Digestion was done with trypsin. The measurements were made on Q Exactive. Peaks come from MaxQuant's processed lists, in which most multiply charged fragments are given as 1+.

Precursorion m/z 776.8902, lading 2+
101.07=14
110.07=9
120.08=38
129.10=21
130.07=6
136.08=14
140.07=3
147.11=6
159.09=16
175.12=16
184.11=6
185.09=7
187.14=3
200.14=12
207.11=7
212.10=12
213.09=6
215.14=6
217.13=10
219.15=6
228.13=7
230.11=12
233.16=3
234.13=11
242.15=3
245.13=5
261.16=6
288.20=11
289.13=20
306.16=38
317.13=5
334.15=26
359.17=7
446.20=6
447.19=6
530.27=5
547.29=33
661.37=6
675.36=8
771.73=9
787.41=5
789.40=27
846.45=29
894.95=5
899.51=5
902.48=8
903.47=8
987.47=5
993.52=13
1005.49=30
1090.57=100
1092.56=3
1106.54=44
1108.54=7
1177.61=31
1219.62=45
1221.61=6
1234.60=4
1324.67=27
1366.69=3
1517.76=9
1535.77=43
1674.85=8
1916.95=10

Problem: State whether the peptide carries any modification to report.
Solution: No, there is none to report.

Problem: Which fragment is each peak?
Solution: 175.12 = y1+ +R, 547.29 = y4+ +PQF, 675.36 = y5+ +Q, 789.40 = y6+ +N, 902.48 = y7+ +I, 1005.49 = y8+ +C, 1106.54 = y9+ +T, 1219.62 = y10+ +L, 1366.69 = y11+ +F, 334.15 = b2+ +WF, 530.27 = b4-H2O+, 306.16 = a2+, 101.07 = immonium Q, 120.08 = immonium F, 159.09 = immonium W

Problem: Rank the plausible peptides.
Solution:
1. WFLTCINQPQFR | 0.99

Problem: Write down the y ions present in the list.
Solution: y1, y4, y5, y6, y7, y8, y9, y10 and y11.